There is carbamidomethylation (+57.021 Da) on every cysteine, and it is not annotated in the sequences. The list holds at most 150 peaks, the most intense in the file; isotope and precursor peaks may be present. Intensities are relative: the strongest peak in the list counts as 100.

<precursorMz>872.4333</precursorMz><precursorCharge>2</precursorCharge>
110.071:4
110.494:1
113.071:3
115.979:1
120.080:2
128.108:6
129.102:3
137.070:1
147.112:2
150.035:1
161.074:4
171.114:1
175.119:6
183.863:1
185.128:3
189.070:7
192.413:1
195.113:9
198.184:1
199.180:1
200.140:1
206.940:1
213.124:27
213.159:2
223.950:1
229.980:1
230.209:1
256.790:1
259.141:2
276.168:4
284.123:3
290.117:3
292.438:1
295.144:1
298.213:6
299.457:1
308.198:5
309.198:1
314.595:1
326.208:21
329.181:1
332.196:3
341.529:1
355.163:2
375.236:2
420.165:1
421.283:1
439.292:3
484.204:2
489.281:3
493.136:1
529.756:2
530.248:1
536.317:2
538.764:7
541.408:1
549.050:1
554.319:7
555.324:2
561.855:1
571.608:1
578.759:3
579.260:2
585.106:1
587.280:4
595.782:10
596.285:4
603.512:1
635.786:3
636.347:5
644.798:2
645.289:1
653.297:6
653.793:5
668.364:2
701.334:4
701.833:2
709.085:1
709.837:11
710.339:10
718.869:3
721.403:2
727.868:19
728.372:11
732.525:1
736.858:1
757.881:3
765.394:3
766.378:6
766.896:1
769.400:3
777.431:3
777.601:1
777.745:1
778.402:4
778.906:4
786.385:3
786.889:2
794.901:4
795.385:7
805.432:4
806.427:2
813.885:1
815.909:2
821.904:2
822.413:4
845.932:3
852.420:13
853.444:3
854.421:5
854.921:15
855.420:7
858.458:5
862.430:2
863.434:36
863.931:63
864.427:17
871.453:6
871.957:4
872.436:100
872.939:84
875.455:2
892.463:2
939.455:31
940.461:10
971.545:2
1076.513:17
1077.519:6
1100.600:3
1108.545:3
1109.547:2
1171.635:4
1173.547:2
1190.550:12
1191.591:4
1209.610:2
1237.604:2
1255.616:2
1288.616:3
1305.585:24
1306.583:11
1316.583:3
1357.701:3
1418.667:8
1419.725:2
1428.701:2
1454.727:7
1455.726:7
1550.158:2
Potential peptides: {"(+42.01)-LGLLDNHSSEFNVTR": "99%"}
Modified residues: acetylation on the N-terminus
Molecular formula: C75H118N22O26
Precursor error: -3.8 ppm
Cleavages seen: 13 of 14
Organism: Homo sapiens
Observed mass: 1742.852 Da
Order taken from the database: L1-G2
Annotation:
* 110.071 = Imm-H
* 120.080 = Imm-F
* 128.108 = a1
* 171.114 = int(GL)
* 175.119 = y1
* 185.128 = a2
* 195.113 = b2-H2O
* 213.124 = b2
* 259.141 = y2-NH3
* 276.168 = y2
* 298.213 = a3
* 308.198 = b3-H2O
* 326.208 = b3
* 375.236 = y3
* 421.283 = b4-H2O
* 439.292 = b4
* 489.281 = y4
* 529.756 = y9-H2O++
* 530.248 = y9-NH3++
* 538.764 = y9++
* 554.319 = b5
* 555.324 = b5 iso1
* 595.782 = y10++
* 596.285 = y10++ iso1
* 636.347 = y5
* 653.297 = y11++
* 653.793 = y11++ iso1
* 668.364 = b6
* 709.837 = y12++
* 710.339 = y12++ iso1
* 765.394 = y6
* 766.378 = y13++
* 786.385 = y14-NH3++
* 786.889 = y14-NH3++ iso1
* 852.420 = y7
* 863.434 = precursor-H2O++
* 863.931 = precursor-NH3++
* 864.427 = precursor-NH3++ iso1
* 872.436 = precursor++
* 872.939 = precursor++ iso1
* 892.463 = b8
* 939.455 = y8
* 940.461 = y8 iso1
* 1076.513 = y9
* 1077.519 = y9 iso1
* 1190.550 = y10
* 1305.585 = y11
* 1306.583 = y11 iso1
* 1418.667 = y12

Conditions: Species: Homo sapiens. Digestion enzyme: trypsin. Fragmentation = HCD.